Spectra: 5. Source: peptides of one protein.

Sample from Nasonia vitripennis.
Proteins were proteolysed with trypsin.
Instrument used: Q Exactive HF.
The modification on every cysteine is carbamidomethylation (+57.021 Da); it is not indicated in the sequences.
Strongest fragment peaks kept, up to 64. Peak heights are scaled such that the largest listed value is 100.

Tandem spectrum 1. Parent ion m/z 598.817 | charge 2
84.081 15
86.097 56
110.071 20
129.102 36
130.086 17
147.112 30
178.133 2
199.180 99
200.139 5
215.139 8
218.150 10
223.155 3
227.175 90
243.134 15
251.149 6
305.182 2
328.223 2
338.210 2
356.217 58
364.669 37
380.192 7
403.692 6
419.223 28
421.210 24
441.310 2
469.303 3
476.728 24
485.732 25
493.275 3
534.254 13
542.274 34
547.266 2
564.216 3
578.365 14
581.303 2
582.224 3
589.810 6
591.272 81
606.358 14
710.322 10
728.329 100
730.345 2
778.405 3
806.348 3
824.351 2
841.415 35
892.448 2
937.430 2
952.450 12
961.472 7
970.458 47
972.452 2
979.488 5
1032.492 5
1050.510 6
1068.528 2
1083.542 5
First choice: LLELHGDGGSAK, firm
Annotation: 728.33 (y8) | 199.18 (a2) | 227.18 (b2) | 591.27 (y7) | 356.22 (b3) | 86.10 (immonium L/I) | 970.46 (y10) | 364.67 (y8(2+)) | 129.10 (y1-H2O) | 841.42 (y9) | 542.27 (y11(2+)) | 147.11 (y1) | 419.22 (y5) | 485.73 (y10(2+)) | 421.21 (y9(2+)) | 476.73 (y10-H2O(2+)) | 110.07 (immonium H) | 130.09 (y1-NH3) | 84.08 (immonium K-NH3) | 243.13 (int LE) | 578.37 (a5) | 606.36 (b5) | 534.25 (y6) | 952.45 (y10-H2O) | 218.15 (y2) | 710.32 (y8-H2O) | 215.14 (int LE-CO) | 961.47 (b10-H2O) | 380.19 (int ELH) | 589.81 (parent-H2O(2+)) | 251.15 (int LH) | 1050.51 (b11) | 200.14 (y2-H2O) | 979.49 (b10) | 1083.54 (y11) | 493.28 (int LELH) | 778.41 (b7) | 469.30 (b4) | 223.16 (int LH-CO) | 338.21 (b3-H2O) | 892.45 (b9) | 328.22 (a3) | 305.18 (y3)

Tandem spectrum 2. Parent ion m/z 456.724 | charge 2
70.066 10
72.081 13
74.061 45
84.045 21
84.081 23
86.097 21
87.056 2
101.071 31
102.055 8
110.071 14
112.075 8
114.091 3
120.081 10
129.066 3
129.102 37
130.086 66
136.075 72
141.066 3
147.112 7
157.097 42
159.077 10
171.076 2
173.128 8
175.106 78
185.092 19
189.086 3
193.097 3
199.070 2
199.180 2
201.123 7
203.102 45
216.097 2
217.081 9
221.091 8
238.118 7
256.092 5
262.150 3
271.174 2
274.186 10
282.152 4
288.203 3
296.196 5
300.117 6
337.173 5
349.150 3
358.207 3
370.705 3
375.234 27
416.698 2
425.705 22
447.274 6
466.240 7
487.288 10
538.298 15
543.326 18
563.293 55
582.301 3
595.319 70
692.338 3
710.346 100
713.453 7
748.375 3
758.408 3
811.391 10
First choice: TTDGYSLR, firm
Annotation: 710.35 (y6) | 175.11 (a2) | 136.08 (immonium Y) | 595.32 (y5) | 74.06 (a1) | 203.10 (b2) | 375.23 (y3) | 86.10 (immonium L/I) | 185.09 (b2-H2O) | 538.30 (y4) | 811.39 (y7) | 217.08 (int TD) | 221.09 (int GY) | 173.13 (int SL-CO) | 201.12 (int SL) | 300.12 (b3-H2O) | 193.10 (int GY-CO) | 692.34 (y6-H2O) | 189.09 (int TD-CO) | 358.21 (y3-NH3) | 288.20 (y2) | 271.17 (y2-NH3) | 199.07 (int TD-H2O)

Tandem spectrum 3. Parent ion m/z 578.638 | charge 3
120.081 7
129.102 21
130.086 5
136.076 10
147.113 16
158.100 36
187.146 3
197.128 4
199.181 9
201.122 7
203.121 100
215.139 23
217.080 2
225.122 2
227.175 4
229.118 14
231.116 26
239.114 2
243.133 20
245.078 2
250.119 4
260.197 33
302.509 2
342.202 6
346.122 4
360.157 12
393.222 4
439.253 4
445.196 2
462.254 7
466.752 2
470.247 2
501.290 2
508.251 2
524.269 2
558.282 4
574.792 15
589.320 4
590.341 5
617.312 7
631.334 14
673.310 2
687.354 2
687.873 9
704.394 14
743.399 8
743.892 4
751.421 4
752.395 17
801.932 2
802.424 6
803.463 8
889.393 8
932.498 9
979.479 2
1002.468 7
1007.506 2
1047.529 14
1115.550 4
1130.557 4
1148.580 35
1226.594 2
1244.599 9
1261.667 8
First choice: MVELITDEVNKSDLK, firm
Annotation: 203.12 (a2) | 1148.58 (y10) | 260.20 (y2) | 231.12 (b2) | 215.14 (int IT) | 129.10 (y1-H2O) | 243.13 (int EL) | 752.40 (y13(2+)) | 147.11 (y1) | 574.79 (y10(2+)) | 631.33 (y11(2+)) | 229.12 (int VE) | 1047.53 (y9) | 704.39 (y6) | 360.16 (b3) | 199.18 (int LI-CO) | 687.87 (y12(2+)) | 932.50 (y8) | 1261.67 (y11) | 743.40 (y13-H2O(2+)) | 803.46 (y7) | 201.12 (int VE-CO) | 462.25 (y4) | 342.20 (int VEL) | 130.09 (y1-NH3) | 346.12 (int TDE) | 743.89 (y13-NH3(2+)) | 227.18 (int LI) | 393.22 (y7-H2O(2+)) | 197.13 (int IT-H2O) | 1130.56 (y10-H2O) | 187.15 (int IT-CO) | 801.93 (y14(2+)) | 225.12 (int EL-H2O) | 217.08 (int TD) | 245.08 (int DE) | 466.75 (y8(2+)) | 524.27 (y9(2+))

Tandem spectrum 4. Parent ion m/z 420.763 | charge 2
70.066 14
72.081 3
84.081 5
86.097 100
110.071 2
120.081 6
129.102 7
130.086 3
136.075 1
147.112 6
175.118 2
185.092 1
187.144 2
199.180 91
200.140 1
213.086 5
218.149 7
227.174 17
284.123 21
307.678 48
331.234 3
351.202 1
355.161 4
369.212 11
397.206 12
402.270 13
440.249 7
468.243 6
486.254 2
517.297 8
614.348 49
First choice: LLPDAIAK, firm
Annotation: 86.10 (immonium L/I) | 199.18 (a2) | 614.35 (y6) | 307.68 (y6(2+)) | 284.12 (int PDA) | 227.17 (b2) | 70.07 (immonium P) | 402.27 (y4) | 397.21 (int LPDA) | 517.30 (y5) | 218.15 (y2) | 129.10 (y1-H2O) | 468.24 (int PDAIA) | 147.11 (y1) | 213.09 (int PD) | 84.08 (immonium K-NH3) | 331.23 (y3) | 130.09 (y1-NH3) | 200.14 (y2-H2O) | 185.09 (int PD-CO)

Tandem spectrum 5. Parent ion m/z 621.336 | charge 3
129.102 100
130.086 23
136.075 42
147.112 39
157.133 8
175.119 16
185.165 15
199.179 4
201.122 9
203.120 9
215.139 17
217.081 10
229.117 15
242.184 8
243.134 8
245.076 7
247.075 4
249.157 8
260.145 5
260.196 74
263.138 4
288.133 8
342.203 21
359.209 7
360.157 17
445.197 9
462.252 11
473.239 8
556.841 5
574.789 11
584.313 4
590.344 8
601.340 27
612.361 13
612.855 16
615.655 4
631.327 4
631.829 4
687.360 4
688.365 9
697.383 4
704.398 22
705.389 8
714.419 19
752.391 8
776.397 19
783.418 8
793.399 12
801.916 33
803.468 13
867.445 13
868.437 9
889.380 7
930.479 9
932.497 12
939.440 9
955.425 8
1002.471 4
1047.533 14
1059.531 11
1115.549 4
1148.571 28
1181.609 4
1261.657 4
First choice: KMVELITDEVNKSDLK, firm
Annotation: 129.10 (y1-H2O) | 260.20 (y2) | 147.11 (y1) | 801.92 (b14(2+)) | 1148.57 (y10) | 601.34 (b5) | 130.09 (y1-NH3) | 704.40 (y6) | 342.20 (int VEL) | 714.42 (b6) | 215.14 (int IT) | 360.16 (int MVE) | 229.12 (int VE) | 1047.53 (y9) | 803.47 (y7) | 867.45 (y15(2+)) | 932.50 (y8) | 793.40 (b14-NH3(2+)) | 1059.53 (b9) | 462.25 (y4) | 574.79 (y10(2+)) | 217.08 (int TD) | 930.48 (b8) | 201.12 (int VE-CO) | 243.13 (int EL) | 590.34 (y5) | 752.39 (y13(2+)) | 473.24 (int MVEL) | 242.18 (y2-H2O) | 245.08 (int DE) | 359.21 (b3) | 260.15 (b2) | 687.36 (y6-NH3) | 584.31 (b5-NH3) | 1261.66 (y11) | 631.83 (y11(2+) M+1) | 631.33 (y11(2+)) | 615.66 (parent-NH3(3+)) | 697.38 (b6-NH3)

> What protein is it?
Small ribosomal subunit protein eS1 (100115751, A0A7M7LJ09).

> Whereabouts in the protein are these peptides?
TTDGYSLR (132-139), KMVELITDEVNKSDLK (170-185), MVELITDEVNKSDLK (171-185), LLPDAIAK (191-198), LLELHGDGGSAK (231-242).

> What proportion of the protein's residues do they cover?
Covered: 44 of 267 residues = 16%.